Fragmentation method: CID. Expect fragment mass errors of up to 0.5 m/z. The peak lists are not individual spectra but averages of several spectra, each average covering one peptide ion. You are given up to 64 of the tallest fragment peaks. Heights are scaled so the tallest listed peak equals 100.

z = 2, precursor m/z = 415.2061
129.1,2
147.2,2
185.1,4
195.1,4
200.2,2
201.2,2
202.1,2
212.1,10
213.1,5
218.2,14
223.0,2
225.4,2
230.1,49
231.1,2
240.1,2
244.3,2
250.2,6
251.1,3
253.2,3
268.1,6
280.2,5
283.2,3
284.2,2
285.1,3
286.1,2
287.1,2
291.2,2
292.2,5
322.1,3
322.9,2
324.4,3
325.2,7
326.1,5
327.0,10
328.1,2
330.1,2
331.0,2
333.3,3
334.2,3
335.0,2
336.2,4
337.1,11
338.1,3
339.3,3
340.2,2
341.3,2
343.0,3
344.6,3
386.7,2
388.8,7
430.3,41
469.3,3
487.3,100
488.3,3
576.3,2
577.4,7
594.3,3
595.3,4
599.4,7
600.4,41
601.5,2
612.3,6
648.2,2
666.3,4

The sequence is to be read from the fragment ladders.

Precursor m/z 415.2061 at 2+ works out to 828.398 Da neutral mass.

For the y series, read from the C-terminus and start from water plus a proton (19.018):
y1 147.2: +128.2 = K/Q
y2 218.2: +71.0 = A
y3 333.3: +115.1 = D
y4 430.3: +97.0 = P
y5 487.3: +57.0 = G
y6 600.4: +113.1 = L/I
Remainder from the last y ion to MH+: 229.0 = a gap (could be D + N, or K/Q + T, in either order)

Start at 1.007 (a proton) and follow the b series from the N-terminus:
b2 230.1: +229.1 = a gap (could be D + N, or K/Q + T, in either order)
b? 612.3: +382.2 = a stretch that the mass alone does not identify
Between the last b ion and the whole peptide (MH+ - H2O): 199.1 = a gap (could be A + K/Q, in either order)

Sequence with mass gaps: [gap 229.1]LGPDA(K/Q). L is written for L/I.

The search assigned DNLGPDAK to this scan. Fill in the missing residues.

DN accounts for the 229.1 gap (calc. 229.070).
Whole peptide: calculated 828.398 Da, measured 828.398.

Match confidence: almost certain
Peak identities:
  129.1 y1-H2O
  147.2 y1
  200.2 y2-H2O
  212.1 b2-H2O
  218.2 y2
  230.1 b2
  325.2 b3-H2O
  333.3 y3
  430.3 y4
  487.3 y5
  488.3 y5 isotope
  594.3 b6-H2O
  595.3 b6-NH3
  600.4 y6
  601.5 y6 isotope
  612.3 b6
  666.3 b7-NH3